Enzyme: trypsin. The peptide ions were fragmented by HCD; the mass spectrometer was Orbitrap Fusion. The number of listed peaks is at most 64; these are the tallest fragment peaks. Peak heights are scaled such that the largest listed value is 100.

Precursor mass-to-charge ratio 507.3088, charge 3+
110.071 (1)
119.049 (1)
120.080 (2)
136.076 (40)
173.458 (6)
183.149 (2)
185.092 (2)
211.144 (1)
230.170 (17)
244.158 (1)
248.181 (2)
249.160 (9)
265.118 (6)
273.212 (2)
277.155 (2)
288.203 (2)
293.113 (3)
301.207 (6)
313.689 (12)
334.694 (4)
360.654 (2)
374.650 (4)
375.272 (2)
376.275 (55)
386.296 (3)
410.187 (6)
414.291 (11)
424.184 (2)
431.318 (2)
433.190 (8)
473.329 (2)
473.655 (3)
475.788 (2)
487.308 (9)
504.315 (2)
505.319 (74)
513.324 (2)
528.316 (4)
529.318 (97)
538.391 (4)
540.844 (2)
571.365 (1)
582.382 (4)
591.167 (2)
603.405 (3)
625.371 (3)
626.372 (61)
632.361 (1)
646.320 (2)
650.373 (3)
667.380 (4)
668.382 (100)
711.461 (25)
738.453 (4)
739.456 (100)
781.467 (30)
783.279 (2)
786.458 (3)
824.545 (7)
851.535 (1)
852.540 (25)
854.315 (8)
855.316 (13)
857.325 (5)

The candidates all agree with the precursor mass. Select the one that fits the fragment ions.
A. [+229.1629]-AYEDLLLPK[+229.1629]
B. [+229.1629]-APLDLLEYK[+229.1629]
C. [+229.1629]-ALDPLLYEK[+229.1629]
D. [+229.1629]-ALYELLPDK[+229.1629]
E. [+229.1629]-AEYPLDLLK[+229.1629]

Choice C ([+229.1629]-ALDPLLYEK[+229.1629]). Matched b and y fragment ions: 3 for A, 8 for B, 11 for C, 3 for D and 2 for E.

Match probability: 0.99
Marked peaks: 376.275 (y_1), 505.319 (y_2), 668.382 (y_3), 334.694 (y_3^2+), 781.467 (y_4), 301.207 (b_1), 414.291 (b_2), 529.318 (b_3), 626.372 (b_4), 739.456 (b_5), 852.540 (b_6), 487.308 (y_2-H2O), 244.158 (y_2-H2O^2+), 650.373 (y_3-H2O), 273.212 (a_1), 386.296 (a_2), 711.461 (a_5), 824.545 (a_6), 183.149 (internal-PL-CO), 211.144 (internal-PL), 249.160 (internal-LY-CO), 265.118 (internal-YE-CO), 277.155 (internal-LY), 293.113 (internal-YE), 136.076 (immonium Y), 230.170 (whole tag)